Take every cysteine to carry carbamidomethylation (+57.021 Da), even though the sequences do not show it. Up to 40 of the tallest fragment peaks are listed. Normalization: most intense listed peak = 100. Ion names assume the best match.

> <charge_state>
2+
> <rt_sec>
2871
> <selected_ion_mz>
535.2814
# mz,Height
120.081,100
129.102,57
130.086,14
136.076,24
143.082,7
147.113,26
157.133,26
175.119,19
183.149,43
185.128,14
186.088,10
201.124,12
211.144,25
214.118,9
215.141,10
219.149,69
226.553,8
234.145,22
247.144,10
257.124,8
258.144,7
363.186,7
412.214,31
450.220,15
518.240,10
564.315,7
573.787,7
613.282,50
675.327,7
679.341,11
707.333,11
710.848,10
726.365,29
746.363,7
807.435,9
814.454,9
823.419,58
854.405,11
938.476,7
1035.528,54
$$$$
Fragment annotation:
* 147.113 = y1 +K
* 234.145 = y2 +S
* 363.186 = y3 +E
* 450.220 = y4 +S
* 613.282 = y5 +Y
* 726.365 = y6 +L
* 823.419 = y7 +P
* 412.214 = y7 2+
* 247.144 = b2 +FV
* 129.102 = y1-H2O
* 130.086 = y1-NH3
* 219.149 = a2
* 183.149 = PL-CO internal
* 211.144 = PL internal
* 120.081 = Imm-F
* 136.076 = Imm-Y
Potential peptides:
- FVPLYSESK | 99%
Modified residues: none | Calculated mass: 1068.5492 Da | Error: -0.9 ppm | Matched intensity: 67% | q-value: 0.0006 | Measured neutral mass: 1068.548 Da | Termini: one end was not made by the enzyme | Residues the ladder does not order: F1-V2

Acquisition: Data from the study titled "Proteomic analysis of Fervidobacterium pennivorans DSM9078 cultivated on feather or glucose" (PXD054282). In terms of species, the sample is from Fervidobacterium pennivorans DSM 9078. Proteolysis was carried out with trypsin. Spectra were acquired on Orbitrap Exploris 480.